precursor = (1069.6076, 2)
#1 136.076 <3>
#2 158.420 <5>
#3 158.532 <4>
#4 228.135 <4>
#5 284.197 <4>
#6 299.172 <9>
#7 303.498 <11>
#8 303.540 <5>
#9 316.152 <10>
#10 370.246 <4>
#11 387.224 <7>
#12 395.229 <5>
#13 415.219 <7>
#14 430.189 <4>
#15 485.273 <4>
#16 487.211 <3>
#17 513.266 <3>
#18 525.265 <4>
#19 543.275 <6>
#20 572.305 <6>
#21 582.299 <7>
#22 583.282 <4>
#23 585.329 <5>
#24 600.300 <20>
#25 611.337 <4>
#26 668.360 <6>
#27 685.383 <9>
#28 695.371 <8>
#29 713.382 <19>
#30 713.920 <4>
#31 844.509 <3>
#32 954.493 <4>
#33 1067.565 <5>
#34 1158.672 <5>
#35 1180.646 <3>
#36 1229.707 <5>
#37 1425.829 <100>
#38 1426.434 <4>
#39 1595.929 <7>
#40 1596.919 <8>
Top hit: LSDVQGIPVATNVATAELLVK 90%
Modified residues: none
Chemical formula: C95H164N24O31
Share of listed intensity explained: 70%
Cleavages seen: 8 of 20
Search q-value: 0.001
Peak annotations:
int VQ	228.135
int QGI	299.172
b3	316.152
a4	387.224
b4	415.219
b5-H2O	525.265
b5	543.275
a6	572.305
b6	600.300
a7	685.383
b7-H2O	695.371
b7	713.382
y8	844.509
y11	1158.672
y12	1229.707
y14	1425.829
y16	1595.929
y16 13C	1596.919

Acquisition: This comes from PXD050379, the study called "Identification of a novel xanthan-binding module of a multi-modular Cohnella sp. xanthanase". Source species: Cohnella sp. The protease here was trypsin. The fragmentation method was HCD, and the measurements were made on Q Exactive HF.